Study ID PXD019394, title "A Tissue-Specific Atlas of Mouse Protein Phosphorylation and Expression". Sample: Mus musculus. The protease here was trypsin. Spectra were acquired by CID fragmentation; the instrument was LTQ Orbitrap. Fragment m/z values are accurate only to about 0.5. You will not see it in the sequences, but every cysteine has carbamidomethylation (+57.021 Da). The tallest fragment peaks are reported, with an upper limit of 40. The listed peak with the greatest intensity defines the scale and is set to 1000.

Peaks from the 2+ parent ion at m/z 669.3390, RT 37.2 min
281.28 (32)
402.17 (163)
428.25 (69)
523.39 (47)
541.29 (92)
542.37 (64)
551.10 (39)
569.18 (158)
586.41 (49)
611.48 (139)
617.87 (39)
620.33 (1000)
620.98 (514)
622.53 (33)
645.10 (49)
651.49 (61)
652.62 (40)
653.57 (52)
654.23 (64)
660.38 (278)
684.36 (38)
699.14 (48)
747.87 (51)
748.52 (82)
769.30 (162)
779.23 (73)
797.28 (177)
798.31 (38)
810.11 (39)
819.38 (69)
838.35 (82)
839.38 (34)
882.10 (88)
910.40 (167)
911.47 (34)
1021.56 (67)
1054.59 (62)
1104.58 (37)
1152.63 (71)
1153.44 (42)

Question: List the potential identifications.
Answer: GKIEILDS(+79.97)PASK [98%]

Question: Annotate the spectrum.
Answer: prec-98^2 = 620.33 | prec-18^2 = 660.38 | y7 = 797.28 | y8 = 910.40 | y4 = 402.17 | b7 = 769.30 | y5 = 569.18 | b5 = 541.29 | b8-98 = 838.35 | y7-18 = 779.23 | y10 = 1152.63 | b4 = 428.25 | y9-18 = 1021.56 | b6 = 654.23 | y10-98 = 1054.59 | b5-18 = 523.39 | y10 13C = 1153.44 | y5-18 = 551.10 | y7 13C = 798.31 | b10 = 1104.58 | b8-98 13C = 839.38 | y8 13C = 911.47 | b3-18 = 281.28